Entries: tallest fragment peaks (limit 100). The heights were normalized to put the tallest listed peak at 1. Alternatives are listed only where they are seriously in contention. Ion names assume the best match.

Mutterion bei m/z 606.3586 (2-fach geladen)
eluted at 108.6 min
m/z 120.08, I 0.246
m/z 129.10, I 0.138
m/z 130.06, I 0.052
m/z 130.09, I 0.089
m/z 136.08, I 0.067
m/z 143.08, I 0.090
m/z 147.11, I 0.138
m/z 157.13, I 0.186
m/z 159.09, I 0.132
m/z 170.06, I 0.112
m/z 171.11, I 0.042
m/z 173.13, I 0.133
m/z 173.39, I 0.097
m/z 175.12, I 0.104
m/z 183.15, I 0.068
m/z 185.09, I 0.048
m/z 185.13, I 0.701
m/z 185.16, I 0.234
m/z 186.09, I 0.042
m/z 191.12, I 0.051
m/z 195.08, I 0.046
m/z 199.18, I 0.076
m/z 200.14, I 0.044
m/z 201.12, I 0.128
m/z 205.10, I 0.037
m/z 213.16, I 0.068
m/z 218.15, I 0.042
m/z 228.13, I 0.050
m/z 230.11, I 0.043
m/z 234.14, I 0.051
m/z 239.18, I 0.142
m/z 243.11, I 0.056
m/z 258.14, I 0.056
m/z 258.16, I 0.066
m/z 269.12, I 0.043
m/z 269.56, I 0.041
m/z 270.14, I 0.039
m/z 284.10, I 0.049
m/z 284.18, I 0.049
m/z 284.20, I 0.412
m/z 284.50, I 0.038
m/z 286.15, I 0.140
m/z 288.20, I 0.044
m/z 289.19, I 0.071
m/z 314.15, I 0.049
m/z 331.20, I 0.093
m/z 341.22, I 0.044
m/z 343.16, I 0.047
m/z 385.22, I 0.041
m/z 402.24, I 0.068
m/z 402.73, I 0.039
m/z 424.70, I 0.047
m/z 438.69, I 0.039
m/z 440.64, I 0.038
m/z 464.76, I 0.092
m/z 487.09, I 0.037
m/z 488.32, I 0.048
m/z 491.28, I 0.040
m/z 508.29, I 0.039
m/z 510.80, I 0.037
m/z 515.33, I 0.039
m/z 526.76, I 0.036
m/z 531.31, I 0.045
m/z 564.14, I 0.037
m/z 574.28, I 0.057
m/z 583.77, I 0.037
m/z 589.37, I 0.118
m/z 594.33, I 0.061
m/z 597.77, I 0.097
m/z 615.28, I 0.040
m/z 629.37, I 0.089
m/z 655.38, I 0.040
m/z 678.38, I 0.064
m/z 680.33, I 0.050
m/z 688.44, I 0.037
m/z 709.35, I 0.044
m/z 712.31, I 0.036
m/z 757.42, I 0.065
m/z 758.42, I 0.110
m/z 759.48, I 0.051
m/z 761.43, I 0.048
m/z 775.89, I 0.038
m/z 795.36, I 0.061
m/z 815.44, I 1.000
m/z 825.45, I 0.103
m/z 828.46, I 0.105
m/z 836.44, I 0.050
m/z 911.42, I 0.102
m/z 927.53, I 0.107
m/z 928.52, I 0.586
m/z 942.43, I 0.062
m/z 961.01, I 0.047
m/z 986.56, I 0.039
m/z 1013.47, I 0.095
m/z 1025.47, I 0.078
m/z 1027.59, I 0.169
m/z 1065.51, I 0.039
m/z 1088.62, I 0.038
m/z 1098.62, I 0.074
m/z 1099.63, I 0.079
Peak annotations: 157.13 (a2); 175.12 (y1); 185.13 (b2); 284.20 (b3); 288.20 (y2); 341.22 (internal-LNI); 385.22 (y3-NH3); 402.24 (y3); 464.76 (y8²⁺); 515.33 (y4); 629.37 (y5); 758.42 (y6); 815.44 (y7); 928.52 (y8); 1027.59 (y9); 1098.62 (y10); 1099.63 (y10 isotope)
Suggested sequence: IAVIGENLNIR
Conf.: 99%
Modified residues: none
Monoisotopic mass: 1210.7034 Da
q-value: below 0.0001
Order not shown by the fragments: none

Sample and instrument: The sample: organism: human gut microbiota; material: fecal microbes (stool). The peptides result from digestion with trypsin. The peptide ions were fragmented by HCD; the mass spectrometer was Orbitrap Fusion.